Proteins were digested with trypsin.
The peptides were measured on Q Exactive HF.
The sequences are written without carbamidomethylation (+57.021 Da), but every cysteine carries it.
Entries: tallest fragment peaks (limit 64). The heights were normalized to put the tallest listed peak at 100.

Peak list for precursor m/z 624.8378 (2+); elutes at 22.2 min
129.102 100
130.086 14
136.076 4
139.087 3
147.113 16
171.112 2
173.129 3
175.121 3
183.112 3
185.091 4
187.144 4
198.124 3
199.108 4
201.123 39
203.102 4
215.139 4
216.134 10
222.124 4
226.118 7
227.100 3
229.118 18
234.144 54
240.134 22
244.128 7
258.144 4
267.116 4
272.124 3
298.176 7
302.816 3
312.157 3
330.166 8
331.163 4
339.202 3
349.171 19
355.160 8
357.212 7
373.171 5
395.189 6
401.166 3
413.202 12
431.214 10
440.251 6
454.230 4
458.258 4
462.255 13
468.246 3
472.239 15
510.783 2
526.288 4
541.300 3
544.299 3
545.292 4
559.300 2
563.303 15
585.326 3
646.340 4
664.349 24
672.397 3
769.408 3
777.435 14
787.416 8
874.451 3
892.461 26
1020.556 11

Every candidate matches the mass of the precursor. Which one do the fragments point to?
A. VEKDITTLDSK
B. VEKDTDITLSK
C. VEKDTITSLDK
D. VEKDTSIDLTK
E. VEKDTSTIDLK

A, which is VEKDITTLDSK. Matches among the b and y ions: 15 for A, 9 for B, 12 for C, 8 for D and 9 for E.

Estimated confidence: 0.99
Fragment annotation: 147.113 -> y1+ | 234.144 -> y2+ | 349.171 -> y3+ | 462.255 -> y4+ | 563.303 -> y5+ | 664.349 -> y6+ | 777.435 -> y7+ | 892.461 -> y8+ | 1020.556 -> y9+ | 510.783 -> y9++ | 229.118 -> b2+ | 357.212 -> b3+ | 472.239 -> b4+ | 585.326 -> b5+ | 787.416 -> b7+ | 129.102 -> y1-H2O+ | 130.086 -> y1-NH3+ | 216.134 -> y2-H2O+ | 331.163 -> y3-H2O+ | 545.292 -> y5-H2O+ | 646.340 -> y6-H2O+ | 874.451 -> y8-H2O+ | 339.202 -> b3-H2O+ | 454.230 -> b4-H2O+ | 769.408 -> b7-H2O+ | 201.123 -> a2+ | 185.091 -> internal TT-H2O | 187.144 -> internal IT-CO | 203.102 -> internal TT | 215.139 -> internal IT | 240.134 -> internal EK-H2O | 244.128 -> internal KD | 258.144 -> internal EK | 312.157 -> internal DIT-H2O | 330.166 -> internal DIT | 355.160 -> internal EKD-H2O | 373.171 -> internal EKD | 431.214 -> internal DITT | 458.258 -> internal KDIT